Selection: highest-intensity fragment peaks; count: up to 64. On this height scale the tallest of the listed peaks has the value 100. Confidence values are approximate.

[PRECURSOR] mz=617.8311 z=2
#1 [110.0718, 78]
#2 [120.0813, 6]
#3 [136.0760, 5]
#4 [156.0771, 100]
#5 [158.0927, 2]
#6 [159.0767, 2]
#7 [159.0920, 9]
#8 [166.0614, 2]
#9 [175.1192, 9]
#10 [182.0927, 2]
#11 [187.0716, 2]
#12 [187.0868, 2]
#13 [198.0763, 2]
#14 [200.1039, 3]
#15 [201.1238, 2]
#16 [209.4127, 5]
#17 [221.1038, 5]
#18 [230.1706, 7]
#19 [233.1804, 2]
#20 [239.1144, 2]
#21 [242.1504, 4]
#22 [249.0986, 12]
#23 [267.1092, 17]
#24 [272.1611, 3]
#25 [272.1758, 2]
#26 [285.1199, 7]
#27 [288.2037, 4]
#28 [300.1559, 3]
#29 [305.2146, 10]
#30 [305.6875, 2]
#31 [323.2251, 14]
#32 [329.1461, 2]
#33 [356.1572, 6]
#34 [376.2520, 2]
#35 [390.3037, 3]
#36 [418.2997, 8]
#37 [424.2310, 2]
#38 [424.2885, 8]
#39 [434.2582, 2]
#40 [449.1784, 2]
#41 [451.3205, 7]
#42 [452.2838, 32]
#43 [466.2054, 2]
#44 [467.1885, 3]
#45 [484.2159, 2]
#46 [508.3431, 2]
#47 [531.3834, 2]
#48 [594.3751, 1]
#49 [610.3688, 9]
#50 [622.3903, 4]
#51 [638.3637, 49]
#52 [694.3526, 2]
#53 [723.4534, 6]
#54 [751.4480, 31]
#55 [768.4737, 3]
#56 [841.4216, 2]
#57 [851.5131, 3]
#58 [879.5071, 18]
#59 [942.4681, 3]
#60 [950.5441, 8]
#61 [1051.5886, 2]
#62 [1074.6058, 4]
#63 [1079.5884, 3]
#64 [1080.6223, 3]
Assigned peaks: 156.08 = y_1; 285.12 = y_2; 356.16 = y_3; 484.22 = y_4; 452.28 = b_1; 638.36 = b_2; 751.45 = b_3; 879.51 = b_4; 950.54 = b_5; 1079.59 = b_6; 267.11 = y_2-H2O; 466.21 = y_4-H2O; 467.19 = y_4-NH3; 424.29 = a_1; 610.37 = a_2; 723.45 = a_3; 851.51 = a_4; 1051.59 = a_6; 200.10 = internal QA; 242.15 = internal LQ; 329.15 = internal QAE; 110.07 = Imm-H; 120.08 = Imm-F; 159.09 = Imm-W; 305.21 = tag ion
Top hit: [+304.2071]-FWLQAEH, very high, 99%
PTMs: a TMTpro tag on the N-terminus; Molecular formula: C53[13C]7H84N12[15N]2O14; Monoisotopic mass: 1233.6467 Da; Error: +0.8 ppm; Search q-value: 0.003; Protein: Myomesin-2 (MYOM2, P54296); Species: Homo sapiens; Termini: one end was not made by the enzyme; Order not shown by the fragments: none

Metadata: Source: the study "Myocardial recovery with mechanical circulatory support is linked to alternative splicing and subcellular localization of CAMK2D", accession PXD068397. Source organism: Homo sapiens. Digestion protease: trypsin. Spectra from Q Exactive HF-X. Peaks come from MaxQuant's processed lists, in which most multiply charged fragments are given as 1+.